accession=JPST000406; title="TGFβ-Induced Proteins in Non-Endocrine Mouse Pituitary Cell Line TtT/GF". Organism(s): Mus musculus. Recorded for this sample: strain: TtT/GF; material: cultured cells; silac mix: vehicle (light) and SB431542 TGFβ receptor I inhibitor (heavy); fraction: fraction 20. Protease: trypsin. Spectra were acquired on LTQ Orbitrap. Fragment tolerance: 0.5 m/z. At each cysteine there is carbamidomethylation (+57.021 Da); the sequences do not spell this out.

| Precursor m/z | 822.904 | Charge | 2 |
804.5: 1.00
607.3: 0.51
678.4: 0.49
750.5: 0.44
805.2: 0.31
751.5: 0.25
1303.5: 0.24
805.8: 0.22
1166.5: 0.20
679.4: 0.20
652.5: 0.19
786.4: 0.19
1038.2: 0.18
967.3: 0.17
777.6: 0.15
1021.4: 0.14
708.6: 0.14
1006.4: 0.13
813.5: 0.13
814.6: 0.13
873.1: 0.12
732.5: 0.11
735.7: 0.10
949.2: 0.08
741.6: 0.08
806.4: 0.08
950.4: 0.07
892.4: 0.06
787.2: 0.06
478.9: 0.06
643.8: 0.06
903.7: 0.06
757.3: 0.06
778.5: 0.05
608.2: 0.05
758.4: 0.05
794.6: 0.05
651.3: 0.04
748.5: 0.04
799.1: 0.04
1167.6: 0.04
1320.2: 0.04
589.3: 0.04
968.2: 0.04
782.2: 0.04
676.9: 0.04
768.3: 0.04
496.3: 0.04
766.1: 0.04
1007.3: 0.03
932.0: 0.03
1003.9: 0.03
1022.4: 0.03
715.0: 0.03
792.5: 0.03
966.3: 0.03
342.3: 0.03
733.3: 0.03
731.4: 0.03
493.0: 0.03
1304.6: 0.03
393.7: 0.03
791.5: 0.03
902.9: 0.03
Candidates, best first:
1. NNIHCNTIAPNAGSR(+6.02) 99%
Modified residues: a heavy SILAC label on R15
Formula: C59[13C]6H107N25O23S
Calculated mass: 1643.7894 Da
Protein: Peroxisomal multifunctional enzyme type 2 (Hsd17b4, P51660)
Location: 185-199
Species: Mus musculus
Neutral mass: 1643.793 Da
Fragment annotation:
804.5: 1.00 "n/a"
607.3: 0.51 "y6"
678.4: 0.49 "y7"
750.5: 0.44 "n/a"
805.2: 0.31 "n/a"
751.5: 0.25 "n/a"
1303.5: 0.24 "y12"
805.8: 0.22 "n/a"
1166.5: 0.20 "y11"
679.4: 0.20 "y7+i"
652.5: 0.19 "y12^2"
786.4: 0.19 "n/a"
1038.2: 0.18 "b9"
967.3: 0.17 "b8"
777.6: 0.15 "n/a"
1021.4: 0.14 "b9-NH3"
708.6: 0.14 "y13^2"
1006.4: 0.13 "y10"
813.5: 0.13 "n/a"
814.6: 0.13 "n/a"
873.1: 0.12 "n/a"
732.5: 0.11 "n/a"
735.7: 0.10 "n/a"
949.2: 0.08 "b8-H2O"
741.6: 0.08 "n/a"
806.4: 0.08 "n/a"
950.4: 0.07 "n/a"
892.4: 0.06 "y9"
787.2: 0.06 "n/a"
478.9: 0.06 "b4"
643.8: 0.06 "n/a"
903.7: 0.06 "n/a"
757.3: 0.06 "n/a"
778.5: 0.05 "n/a"
608.2: 0.05 "y6+i"
758.4: 0.05 "n/a"
794.6: 0.05 "n/a"
651.3: 0.04 "n/a"
748.5: 0.04 "n/a"
799.1: 0.04 "n/a"
1167.6: 0.04 "y11+i"
1320.2: 0.04 "n/a"
589.3: 0.04 "y6-H2O"
968.2: 0.04 "b8+i"
782.2: 0.04 "n/a"
676.9: 0.04 "n/a"
768.3: 0.04 "n/a"
496.3: 0.04 "n/a"
766.1: 0.04 "n/a"
1007.3: 0.03 "y10+i"
932.0: 0.03 "n/a"
1003.9: 0.03 "n/a"
1022.4: 0.03 "b9-NH3+i"
715.0: 0.03 "n/a"
792.5: 0.03 "n/a"
966.3: 0.03 "n/a"
342.3: 0.03 "b3"
733.3: 0.03 "n/a"
731.4: 0.03 "n/a"
493.0: 0.03 "n/a"
1304.6: 0.03 "y12+i"
393.7: 0.03 "n/a"
791.5: 0.03 "y8"
902.9: 0.03 "n/a"